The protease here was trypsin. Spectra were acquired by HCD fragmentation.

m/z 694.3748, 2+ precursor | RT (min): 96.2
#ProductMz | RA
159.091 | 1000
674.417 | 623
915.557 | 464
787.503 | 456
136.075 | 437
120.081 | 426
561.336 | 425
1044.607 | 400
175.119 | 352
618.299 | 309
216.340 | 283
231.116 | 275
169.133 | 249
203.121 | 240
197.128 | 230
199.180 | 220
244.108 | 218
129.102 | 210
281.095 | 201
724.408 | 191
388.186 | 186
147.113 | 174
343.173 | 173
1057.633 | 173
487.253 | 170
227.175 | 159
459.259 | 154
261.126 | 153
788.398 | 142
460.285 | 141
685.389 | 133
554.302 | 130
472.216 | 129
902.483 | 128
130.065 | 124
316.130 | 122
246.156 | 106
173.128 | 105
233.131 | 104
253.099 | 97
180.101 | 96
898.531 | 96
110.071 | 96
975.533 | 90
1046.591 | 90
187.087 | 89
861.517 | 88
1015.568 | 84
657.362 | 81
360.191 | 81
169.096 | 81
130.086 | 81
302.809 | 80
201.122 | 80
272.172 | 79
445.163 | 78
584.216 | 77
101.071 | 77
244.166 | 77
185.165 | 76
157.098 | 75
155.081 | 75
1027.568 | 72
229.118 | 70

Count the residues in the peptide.
Its length is 12 residues.

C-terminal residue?
Arginine, symbol R.

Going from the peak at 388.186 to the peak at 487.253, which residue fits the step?
Measured gap 99.067 versus residue mass 99.068: a match to valine (V).

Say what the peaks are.
immonium Q 101.071
immonium Y 136.075
y1 175.119
a2 197.128
a3 360.191
b3 388.186
a4 459.259
b4 487.253
y5-CH4SO 554.302
y5 618.299
b6 657.362
y7-CH4SO 724.408
y7 788.398

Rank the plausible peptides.
- (pyro)-QLYVLGLPAM(ox)QR (prob. 98%)

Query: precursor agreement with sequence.
Using the theoretical m/z of 694.3738, one obtains an error of +1.5 ppm.

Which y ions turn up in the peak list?
y1, y5 and y7.

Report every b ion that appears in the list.
b3, b4 and b6.